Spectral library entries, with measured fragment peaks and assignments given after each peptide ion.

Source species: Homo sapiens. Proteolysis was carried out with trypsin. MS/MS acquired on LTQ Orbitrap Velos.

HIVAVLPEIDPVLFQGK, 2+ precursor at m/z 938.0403
129.102	15	y1-H2O
130.086	6	y1-NH3
159.090	6	?
169.133	7	int. PV-CO
175.120	7	?
178.134	16	?
197.129	8	int. PV
212.104	8	?
223.155	100	a2
227.103	15	int. PE
234.146	8	?
251.151	58	b2
310.213	10	int. VLP
315.166	9	y3-NH3
332.207	38	b3-H2O
350.219	11	b3
421.254	61	b4
444.229	12	?
455.215	37	int. PEID
479.266	11	y4
520.325	36	b5
592.348	27	y5
633.411	15	b6
788.466	34	y7
1243.691	14	?
Match probability: 99%